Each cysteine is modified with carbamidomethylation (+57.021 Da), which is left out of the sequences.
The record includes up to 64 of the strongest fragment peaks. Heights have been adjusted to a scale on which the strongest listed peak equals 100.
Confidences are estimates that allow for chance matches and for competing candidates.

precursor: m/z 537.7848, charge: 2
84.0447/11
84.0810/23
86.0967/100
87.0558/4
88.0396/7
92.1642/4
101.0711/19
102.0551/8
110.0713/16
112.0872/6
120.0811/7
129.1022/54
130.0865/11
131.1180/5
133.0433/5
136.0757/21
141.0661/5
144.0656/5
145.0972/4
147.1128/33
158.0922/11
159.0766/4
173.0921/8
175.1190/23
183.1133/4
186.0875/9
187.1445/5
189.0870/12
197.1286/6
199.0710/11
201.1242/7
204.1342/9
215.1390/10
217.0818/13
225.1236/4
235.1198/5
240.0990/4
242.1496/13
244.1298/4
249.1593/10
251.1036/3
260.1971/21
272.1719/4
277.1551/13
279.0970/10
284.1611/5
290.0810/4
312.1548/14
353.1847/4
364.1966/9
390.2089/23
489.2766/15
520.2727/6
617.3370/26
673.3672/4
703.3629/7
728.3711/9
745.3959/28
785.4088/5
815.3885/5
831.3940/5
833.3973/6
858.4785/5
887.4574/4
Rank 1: DTIQQVSQR 99%
PTMs: none; Elemental formula: C43H75N15O17; Monoisotopic mass: 1073.5465 Da; Mass error: +7.9 ppm; Intensity explained: 50%; Cleavages seen: 6 of 8; Protein match: Oxidation resistance protein 1 (Oxr1, Q4KMM3); Position in protein: 512-520; Organism: Mus musculus; Stretches of unproven order: D1-T2, S7-Q8
What each peak is: 84.04 (immonium Q-NH3), 86.10 (immonium L/I), 88.04 (a1), 101.07 (immonium Q), 112.09 (immonium R-NH3), 158.09 (y1-NH3), 175.12 (y1), 187.14 (int TI-CO), 189.09 (a2), 197.13 (int TI-H2O), 199.07 (b2-H2O), 215.14 (int TI), 217.08 (b2), 242.15 (int IQ), 312.15 (b3-H2O), 364.20 (y6-H2O^2), 390.21 (y3), 489.28 (y4), 617.34 (y5), 728.37 (y6-NH3), 745.40 (y6), 858.48 (y7)

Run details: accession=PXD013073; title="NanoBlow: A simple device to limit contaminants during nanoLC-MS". In terms of species, the sample is from Mus musculus. The proteins were cleaved with trypsin. How were the spectra acquired? On Q Exactive, using HCD.